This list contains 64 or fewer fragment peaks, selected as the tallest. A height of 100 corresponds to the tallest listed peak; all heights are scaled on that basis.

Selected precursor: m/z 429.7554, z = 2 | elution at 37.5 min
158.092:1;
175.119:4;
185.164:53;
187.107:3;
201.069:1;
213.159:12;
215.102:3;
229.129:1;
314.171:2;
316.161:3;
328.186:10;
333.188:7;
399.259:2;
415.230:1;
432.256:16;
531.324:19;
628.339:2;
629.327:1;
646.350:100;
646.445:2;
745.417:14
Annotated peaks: 158.09 [y1-NH3] | 175.12 [y1] | 185.16 [a2] | 187.11 [int(VS)] | 213.16 [b2] | 215.10 [int(VD)] | 229.13 [y2-NH3] | 314.17 [int(VDV)] | 316.16 [y3-NH3] | 328.19 [b3] | 333.19 [y3] | 415.23 [y4-NH3] | 432.26 [y4] | 531.32 [y5] | 628.34 [y6-H2O] | 629.33 [y6-NH3] | 646.35 [y6] | 745.42 [y7]
Plausible peptides: {"LVDVVSAR": "near certain, 99%"}
Mods: none; Elemental formula: C37H67N11O12; Monoisotopic mass: 857.4971 Da; Error: -1.0 ppm; Share of listed intensity explained: 98%; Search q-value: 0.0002; Measured neutral mass: 857.496 Da

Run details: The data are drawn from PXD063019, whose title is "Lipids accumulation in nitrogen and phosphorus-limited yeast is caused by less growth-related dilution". Organisms in this study: Yarrowia lipolytica and Rhodotorula toruloides. Experimental condition: strain: IFO0880; material: cells; method: label-free data-dependent acquisition, Orbitrap Fusion Lumos. The peptides result from digestion with trypsin. Fragmentation = HCD.